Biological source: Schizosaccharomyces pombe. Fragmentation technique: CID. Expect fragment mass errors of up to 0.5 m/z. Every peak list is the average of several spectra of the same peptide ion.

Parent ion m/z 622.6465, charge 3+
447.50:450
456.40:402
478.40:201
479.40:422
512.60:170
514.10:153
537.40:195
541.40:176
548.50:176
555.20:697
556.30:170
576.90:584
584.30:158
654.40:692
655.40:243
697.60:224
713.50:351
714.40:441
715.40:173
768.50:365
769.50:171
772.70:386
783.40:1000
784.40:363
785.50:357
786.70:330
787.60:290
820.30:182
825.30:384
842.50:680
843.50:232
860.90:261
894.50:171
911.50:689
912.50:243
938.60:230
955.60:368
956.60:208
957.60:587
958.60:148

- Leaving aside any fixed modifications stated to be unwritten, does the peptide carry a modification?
  Yes. Mods: oxidation on M14.

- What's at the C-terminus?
  K = lysine.

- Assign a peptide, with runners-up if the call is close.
    LNMQNLAGIQEVNM[Oxidation]FK (99%)

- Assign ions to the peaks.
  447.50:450 unassigned
456.40:402 y(7)^2
478.40:201 b(9)^2
479.40:422 unassigned
512.60:170 unassigned
514.10:153 unassigned
537.40:195 y(4)-H2O
541.40:176 y(9)^2
548.50:176 unassigned
555.20:697 y(4)
556.30:170 y(4) iso1
576.90:584 y(10)^2
584.30:158 b(5)-NH3
654.40:692 y(5)
655.40:243 y(5) iso1
697.60:224 unassigned
713.50:351 b(13)^2
714.40:441 b(6)
715.40:173 b(6) iso1
768.50:365 unassigned
769.50:171 unassigned
772.70:386 unassigned
783.40:1000 y(6)
784.40:363 y(6) iso1
785.50:357 unassigned
786.70:330 unassigned
787.60:290 unassigned
820.30:182 y(14)^2
825.30:384 unassigned
842.50:680 b(8)
843.50:232 b(8) iso1
860.90:261 unassigned
894.50:171 y(7)-NH3
911.50:689 y(7)
912.50:243 y(7) iso1
938.60:230 unassigned
955.60:368 b(9)
956.60:208 b(9) iso1
957.60:587 unassigned
958.60:148 unassigned

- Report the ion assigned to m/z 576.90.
  m/z 576.90 corresponds to y(10)^2, i.e. the last 10 residues (AGIQEVNMFK), charge 2+.

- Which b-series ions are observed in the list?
  b6, b8, b9 and b13.

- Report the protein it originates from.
  Nascent polypeptide-associated complex subunit beta (btf3, Q92371), residues 48 to 63.